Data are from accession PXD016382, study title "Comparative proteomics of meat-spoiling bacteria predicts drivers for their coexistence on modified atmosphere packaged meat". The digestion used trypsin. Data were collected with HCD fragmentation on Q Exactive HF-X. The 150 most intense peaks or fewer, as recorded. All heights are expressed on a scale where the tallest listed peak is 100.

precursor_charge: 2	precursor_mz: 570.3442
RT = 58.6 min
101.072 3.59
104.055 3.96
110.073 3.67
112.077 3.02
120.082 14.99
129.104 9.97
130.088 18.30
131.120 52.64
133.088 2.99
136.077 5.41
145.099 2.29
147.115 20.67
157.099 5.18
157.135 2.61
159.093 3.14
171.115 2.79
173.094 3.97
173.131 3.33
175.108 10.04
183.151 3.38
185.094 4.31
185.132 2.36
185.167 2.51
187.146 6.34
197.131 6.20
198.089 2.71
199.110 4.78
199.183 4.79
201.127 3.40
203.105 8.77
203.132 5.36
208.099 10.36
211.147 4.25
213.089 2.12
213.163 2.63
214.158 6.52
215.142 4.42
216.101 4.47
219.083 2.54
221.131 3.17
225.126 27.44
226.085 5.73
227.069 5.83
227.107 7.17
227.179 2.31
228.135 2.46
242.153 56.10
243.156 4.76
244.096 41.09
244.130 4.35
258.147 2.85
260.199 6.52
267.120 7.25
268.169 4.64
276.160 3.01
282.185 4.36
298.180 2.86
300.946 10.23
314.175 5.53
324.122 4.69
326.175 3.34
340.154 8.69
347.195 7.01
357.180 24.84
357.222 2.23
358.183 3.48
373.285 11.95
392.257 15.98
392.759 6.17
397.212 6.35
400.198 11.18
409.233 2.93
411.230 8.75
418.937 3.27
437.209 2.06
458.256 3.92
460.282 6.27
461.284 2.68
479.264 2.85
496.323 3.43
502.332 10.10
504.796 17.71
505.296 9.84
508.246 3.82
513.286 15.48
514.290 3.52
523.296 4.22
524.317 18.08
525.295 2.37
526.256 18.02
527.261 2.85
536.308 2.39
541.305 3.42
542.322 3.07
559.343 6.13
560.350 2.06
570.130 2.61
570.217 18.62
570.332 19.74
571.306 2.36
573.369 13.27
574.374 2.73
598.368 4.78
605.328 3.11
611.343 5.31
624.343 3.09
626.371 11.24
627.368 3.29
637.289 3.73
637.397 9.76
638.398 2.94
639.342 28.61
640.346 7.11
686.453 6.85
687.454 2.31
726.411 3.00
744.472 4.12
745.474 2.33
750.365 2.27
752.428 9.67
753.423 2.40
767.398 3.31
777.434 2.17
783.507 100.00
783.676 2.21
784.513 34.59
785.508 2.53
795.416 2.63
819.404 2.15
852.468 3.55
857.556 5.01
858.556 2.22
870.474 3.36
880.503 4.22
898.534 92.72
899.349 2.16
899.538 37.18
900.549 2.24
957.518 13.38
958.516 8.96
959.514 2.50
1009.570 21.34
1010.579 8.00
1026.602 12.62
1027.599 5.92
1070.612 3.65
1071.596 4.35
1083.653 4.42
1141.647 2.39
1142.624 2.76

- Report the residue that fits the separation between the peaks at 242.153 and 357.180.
  For a gap of 115.027, the match is aspartate (D), with residue mass 115.027.

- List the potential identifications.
  IQDPLAELIK
Certainty: confident, 99%

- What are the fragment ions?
  783.507 y7 | 898.534 y8 | 242.153 b2 | 244.096 internal-QD | 899.538 y8 13C | 784.513 y7 13C | 225.126 b2-NH3 | 357.180 b3 | 1009.570 y9-NH3 | 147.115 y1 | 130.088 y1-NH3 | 524.317 internal-PLAEL | 504.796 y9-H2O++ | 392.257 y7++ | 573.369 y5 | 1026.602 y9 | 373.285 y3 | 502.332 y4 | 129.104 y1-H2O | 505.296 y9-H2O++ 13C | 637.397 internal-PLAELI | 411.230 internal-PLAE | 340.154 b3-NH3 | 1010.579 y9-NH3 13C | 686.453 y6 | 214.158 a2 | 260.199 y2 | 397.212 internal-DPLA | 392.759 y7++ 13C | 1027.599 y9 13C | 314.175 internal-LAE | 199.183 internal-LI-CO | 243.156 b2 13C | 216.101 internal-QD-CO | 282.185 internal-PLA | 185.094 internal-DP-CO | 211.147 internal-PL | 101.072 imm Q | 358.183 b3 13C | 183.151 internal-PL-CO | 326.175 internal-DPL | 767.398 b7 | 638.398 internal-PLAELI 13C | 574.374 y5 13C | 157.135 internal-LA-CO | 185.132 internal-LA | 227.179 internal-LI | 687.454 y6 13C | 900.549 y8 13C2 | 213.089 internal-DP | 437.209 b4-NH3

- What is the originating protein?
  RNA-binding transcriptional accessory protein (KII88_06295, A0AB35FZN1, Leuconostoc gelidum), residues 451 to 460 (shared; other genes: 1).